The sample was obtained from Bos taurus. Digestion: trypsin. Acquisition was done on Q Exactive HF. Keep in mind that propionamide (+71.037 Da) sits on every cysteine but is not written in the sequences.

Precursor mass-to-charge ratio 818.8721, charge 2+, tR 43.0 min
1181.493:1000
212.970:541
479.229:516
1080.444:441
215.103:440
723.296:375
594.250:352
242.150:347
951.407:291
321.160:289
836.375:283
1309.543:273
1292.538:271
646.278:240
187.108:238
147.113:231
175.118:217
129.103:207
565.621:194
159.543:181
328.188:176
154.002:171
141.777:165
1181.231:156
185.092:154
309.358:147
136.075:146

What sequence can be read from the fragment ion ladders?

The precursor has m/z 818.8721 and charge 2+, which gives a neutral mass of 1635.730 Da.

The y series goes from the C-terminus, and its starting value is water plus a proton (19.018):
y1 147.113: +128.095 = K
y2 321.160: +174.047 = C(+71.04)
y4 479.229: +158.069 = possibly A + S, or G + T
y5 594.250: +115.021 = D
y6 723.296: +129.046 = E
y7 836.375: +113.079 = L/I
y8 951.407: +115.032 = D
y9 1080.444: +129.037 = E
y10 1181.493: +101.049 = T
y11 1309.543: +128.050 = Q
MH+ - last y ion: 327.19 = an unresolved gap

For the b series, read from the N-terminus and start from a proton (1.007):
b2 215.103: +214.096 = possibly D + V
b3 328.188: +113.085 = L/I

Together the steps give {214.096}LQTEDLED{158.069}CK, with each open stretch written as its mass. Mass does not tell L from I, so L stands for either.

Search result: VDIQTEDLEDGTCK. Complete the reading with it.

Gap 214.096 -> VD (214.095)
Gap 158.069 -> GT (158.069)
Peptide mass: 1635.730 Da (calculated).

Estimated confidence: 99%
Fragment ions:
129.103: y1-H2O
147.113: y1
187.108: a2
215.103: b2
242.150: int. IQ
321.160: y2
328.188: b3
479.229: y4
594.250: y5
646.278: y11-H2O 2+
723.296: y6
836.375: y7
951.407: y8
1080.444: y9
1181.493: y10
1292.538: y11-NH3
1309.543: y11